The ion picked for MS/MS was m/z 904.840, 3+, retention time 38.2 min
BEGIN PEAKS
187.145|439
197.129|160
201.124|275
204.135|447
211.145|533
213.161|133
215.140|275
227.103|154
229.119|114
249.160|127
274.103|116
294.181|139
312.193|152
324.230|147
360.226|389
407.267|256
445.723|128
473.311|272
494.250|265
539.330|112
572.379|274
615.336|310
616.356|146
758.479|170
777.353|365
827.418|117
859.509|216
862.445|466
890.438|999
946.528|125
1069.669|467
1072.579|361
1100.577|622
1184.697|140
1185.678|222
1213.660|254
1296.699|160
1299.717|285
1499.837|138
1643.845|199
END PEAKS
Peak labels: y2+ +GK = 204.135, y4+ +GV = 360.226, y5+ +L = 473.311, y6+ +V = 572.379, y8+ +SV = 758.479, y11+ +PLT = 1069.669, y12+ +D = 1184.697, y13+ +D = 1299.717, y15+ +TV = 1499.837, b6+ = 777.353, b7+ +L = 890.438, b7++ = 445.723, b8++ +P = 494.250, b9+ +I = 1100.577, b10+ +I = 1213.660, b14+ = 1643.845, b11-H2O+ = 1296.699, a7+ = 862.445, a9+ = 1072.579, internal IT-CO = 187.145, internal IT-H2O = 197.129, internal TV = 201.124, internal LP = 211.145, internal VL = 213.161, internal IT = 215.140, internal PLT-H2O = 294.181, internal PLT = 312.193, internal LPI = 324.230
Best hit: FREETNLPIITVDDPLTSVVLGVGK - very likely
Mods: none
Share of listed intensity explained: 81%
Bond coverage: 13 of 24
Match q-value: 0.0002
Source protein: Cell shape-determining protein MreB (mreB, A0A0K2G8L5)
Taxon: Nitrospira moscoviensis
Neutral mass: 2711.498 Da
Residues the ladder does not order: F1-N6, T11-V12, P15-T17, S18-V19, G22-V23, G24-K25

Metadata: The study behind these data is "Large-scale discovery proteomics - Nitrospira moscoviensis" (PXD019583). The sample was sourced from Nitrospira moscoviensis. Conditions of this sample: strain: M-1; genome: NZ_CP011801.1; material: cells; medium: NOB mineral salts medium with nitrite; setting: membrane bioreactor, steady state; extract: membrane protein fraction (DDM solubilised). Peptides were produced with trypsin as the protease. The mass spectrometer used for acquisition was Q Exactive.